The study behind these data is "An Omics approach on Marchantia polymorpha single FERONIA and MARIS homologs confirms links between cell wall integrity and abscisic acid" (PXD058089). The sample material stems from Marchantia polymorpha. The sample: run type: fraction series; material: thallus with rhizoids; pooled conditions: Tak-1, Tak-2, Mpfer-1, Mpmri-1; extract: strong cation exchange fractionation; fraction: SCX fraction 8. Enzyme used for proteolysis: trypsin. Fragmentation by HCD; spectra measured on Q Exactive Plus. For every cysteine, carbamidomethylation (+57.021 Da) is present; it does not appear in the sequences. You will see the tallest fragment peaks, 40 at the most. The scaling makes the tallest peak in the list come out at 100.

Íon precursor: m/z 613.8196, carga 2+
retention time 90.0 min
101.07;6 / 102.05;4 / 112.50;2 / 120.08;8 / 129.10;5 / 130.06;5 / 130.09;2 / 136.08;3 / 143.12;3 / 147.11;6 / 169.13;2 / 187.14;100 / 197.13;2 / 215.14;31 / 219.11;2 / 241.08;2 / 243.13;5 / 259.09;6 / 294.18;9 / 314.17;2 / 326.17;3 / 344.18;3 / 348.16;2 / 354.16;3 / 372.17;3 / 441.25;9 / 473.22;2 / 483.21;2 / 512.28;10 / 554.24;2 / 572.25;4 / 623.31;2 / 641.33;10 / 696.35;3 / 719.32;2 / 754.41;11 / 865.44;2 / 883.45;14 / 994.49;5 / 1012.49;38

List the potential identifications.
  TLEEIEAFFK [0.99]

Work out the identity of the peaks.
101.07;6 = unassigned / 102.05;4 = imm E / 112.50;2 = unassigned / 120.08;8 = imm F / 129.10;5 = y1-18 / 130.06;5 = unassigned / 130.09;2 = y1-17 / 136.08;3 = unassigned / 143.12;3 = unassigned / 147.11;6 = y1 / 169.13;2 = unassigned / 187.14;100 = a2 / 197.13;2 = b2-18 / 215.14;31 = b2 / 219.11;2 = internal AF / 241.08;2 = internal EE-18 / 243.13;5 = internal LE / 259.09;6 = internal EE / 294.18;9 = y2 / 314.17;2 = internal IEA / 326.17;3 = b3-18 / 344.18;3 = b3 / 348.16;2 = internal EAF / 354.16;3 = internal LEE-18 / 372.17;3 = internal LEE / 441.25;9 = y3 / 473.22;2 = b4 / 483.21;2 = unassigned / 512.28;10 = y4 / 554.24;2 = unassigned / 572.25;4 = unassigned / 623.31;2 = y5-18 / 641.33;10 = y5 / 696.35;3 = unassigned / 719.32;2 = unassigned / 754.41;11 = y6 / 865.44;2 = y7-18 / 883.45;14 = y7 / 994.49;5 = y8-18 / 1012.49;38 = y8

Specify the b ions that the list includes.
b2, b3 and b4.